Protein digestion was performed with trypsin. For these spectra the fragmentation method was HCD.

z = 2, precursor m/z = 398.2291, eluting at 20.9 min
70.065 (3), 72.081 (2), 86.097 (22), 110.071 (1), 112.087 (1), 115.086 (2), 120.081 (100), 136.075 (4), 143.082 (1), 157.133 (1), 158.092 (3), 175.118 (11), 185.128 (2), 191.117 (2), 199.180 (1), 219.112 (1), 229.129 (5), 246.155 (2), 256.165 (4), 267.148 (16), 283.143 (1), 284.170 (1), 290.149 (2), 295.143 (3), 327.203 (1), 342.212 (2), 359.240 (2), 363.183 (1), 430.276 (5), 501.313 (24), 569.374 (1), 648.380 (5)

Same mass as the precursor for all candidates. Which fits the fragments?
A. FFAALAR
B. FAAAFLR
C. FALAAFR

Answer A: FFAALAR. Looking at matched b and y ions, we get 7 for A, 4 for B and 3 for C.

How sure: confident
Ion assignments: y1 at 175.118, y2 at 246.155, y3 at 359.240, y4 at 430.276, y5 at 501.313, y6 at 648.380, b2 at 295.143, y1-NH3 at 158.092, y2-NH3 at 229.129, y3-NH3 at 342.212, a2 at 267.148, internal AA-CO at 115.086, internal AA at 143.082, internal AL-CO at 157.133, internal AL at 185.128, internal FA-CO at 191.117, internal FA at 219.112, internal AAL at 256.165, internal FAA at 290.149, internal AALA at 327.203, immonium L/I at 86.097, immonium R-NH3 at 112.087, immonium F at 120.081